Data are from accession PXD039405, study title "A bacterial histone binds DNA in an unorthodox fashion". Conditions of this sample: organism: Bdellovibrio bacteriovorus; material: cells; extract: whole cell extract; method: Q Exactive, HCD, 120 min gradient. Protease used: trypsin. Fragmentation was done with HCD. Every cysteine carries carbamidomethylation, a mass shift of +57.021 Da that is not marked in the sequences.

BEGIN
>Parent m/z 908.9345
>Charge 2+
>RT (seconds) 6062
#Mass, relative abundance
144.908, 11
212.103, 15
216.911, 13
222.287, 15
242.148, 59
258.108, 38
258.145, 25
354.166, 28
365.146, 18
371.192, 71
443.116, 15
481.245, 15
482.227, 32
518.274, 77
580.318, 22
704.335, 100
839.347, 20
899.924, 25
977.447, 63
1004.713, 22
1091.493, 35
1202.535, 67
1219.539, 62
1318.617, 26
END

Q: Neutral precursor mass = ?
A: 1815.854 Da; that is (m/z − 1.00728) times 2.

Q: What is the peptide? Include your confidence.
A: QELQVQNSWGEGWQK - confident, 99%

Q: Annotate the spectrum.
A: y4 518.274; y6 704.335; y8 977.447; y9 1091.493; y10 1219.539; y11 1318.617; b2 258.108; b3 371.192; y2-NH3 258.145; b3-NH3 354.166; b4-H2O 481.245; b4-NH3 482.227; parent-H2O++ 899.924; int(LQ) 242.148

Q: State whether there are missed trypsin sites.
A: Zero missed sites.

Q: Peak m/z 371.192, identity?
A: m/z 371.192 = b3; the first 3 residues (QEL), charge 1+.

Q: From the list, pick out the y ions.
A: y4, y6, y8, y9, y10 and y11.